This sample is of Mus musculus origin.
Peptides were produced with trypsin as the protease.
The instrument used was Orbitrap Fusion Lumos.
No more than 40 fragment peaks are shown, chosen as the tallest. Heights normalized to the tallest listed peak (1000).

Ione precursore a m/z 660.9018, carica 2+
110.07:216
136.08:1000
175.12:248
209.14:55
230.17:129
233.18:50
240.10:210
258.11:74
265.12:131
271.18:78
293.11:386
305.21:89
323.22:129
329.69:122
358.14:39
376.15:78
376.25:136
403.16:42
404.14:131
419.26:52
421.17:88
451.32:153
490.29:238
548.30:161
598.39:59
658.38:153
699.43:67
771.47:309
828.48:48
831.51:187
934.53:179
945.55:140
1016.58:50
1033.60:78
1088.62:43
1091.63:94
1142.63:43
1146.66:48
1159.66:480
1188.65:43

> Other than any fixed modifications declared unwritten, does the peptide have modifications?
Yes, it bears a TMTpro tag on the N-terminus.

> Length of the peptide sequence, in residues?
It has 9 residues.

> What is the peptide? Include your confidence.
[TMTpro]-ANPALYVLR
Match confidence: near certain, 99%

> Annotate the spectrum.
136.08 -> immonium Y, 175.12 -> y1, 271.18 -> y2-NH3, 305.21 -> intact tag, 376.25 -> b1, 490.29 -> b2, 658.38 -> b4, 771.47 -> b5, 831.51 -> y7, 934.53 -> b6, 945.55 -> y8, 1033.60 -> b7

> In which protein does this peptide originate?
Pre-mRNA-processing-splicing factor 8 (Prpf8, Q99PV0), residues 1736 to 1744.

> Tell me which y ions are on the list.
y1, y7 and y8.

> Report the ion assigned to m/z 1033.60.
The ion observed at m/z 1033.60 is b7. It represents the first 7 residues (ANPALYV), charge 1+.